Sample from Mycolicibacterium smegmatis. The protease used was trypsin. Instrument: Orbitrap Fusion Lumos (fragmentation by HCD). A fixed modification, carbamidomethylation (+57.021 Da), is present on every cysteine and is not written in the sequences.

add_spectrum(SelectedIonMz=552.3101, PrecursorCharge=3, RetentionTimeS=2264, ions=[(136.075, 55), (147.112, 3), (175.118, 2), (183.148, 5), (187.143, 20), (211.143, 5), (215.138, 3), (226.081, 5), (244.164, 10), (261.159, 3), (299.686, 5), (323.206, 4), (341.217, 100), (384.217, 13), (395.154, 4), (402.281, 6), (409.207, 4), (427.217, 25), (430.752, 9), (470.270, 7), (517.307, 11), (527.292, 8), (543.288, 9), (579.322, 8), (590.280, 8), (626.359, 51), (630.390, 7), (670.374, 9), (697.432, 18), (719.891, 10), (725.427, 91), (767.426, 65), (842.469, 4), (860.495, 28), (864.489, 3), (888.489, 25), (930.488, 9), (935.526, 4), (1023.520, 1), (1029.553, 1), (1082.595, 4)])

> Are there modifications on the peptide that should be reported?
No, none.

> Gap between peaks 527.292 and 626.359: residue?
Here the gap is 99.067, a match for valine (V) with its residue mass of 99.068.

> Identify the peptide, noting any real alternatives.
VRVDGVVYPLTDPPK
Certainty: confident, 99%

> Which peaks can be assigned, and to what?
[(136.08, "Imm-Y"), (147.11, "y1"), (183.15, "internal PL-CO"), (211.14, "internal PL"), (244.16, "y2"), (323.21, "y3-H2O"), (341.22, "y3"), (384.22, "y7^2"), (427.22, "internal PLTD"), (470.27, "b4"), (527.29, "b5"), (626.36, "b6"), (670.37, "y6"), (697.43, "a7"), (725.43, "b7"), (767.43, "y7"), (860.50, "a8"), (888.49, "b8"), (930.49, "y8"), (1029.55, "y9")]
Probably co-isolated: TLNNKFASFIDKVR [z=3] - y1 175.12, b2 215.14, y3 402.28, y4 517.31, y5 630.39, y7 864.49, y8 935.53, b9 1023.52, y9 1082.60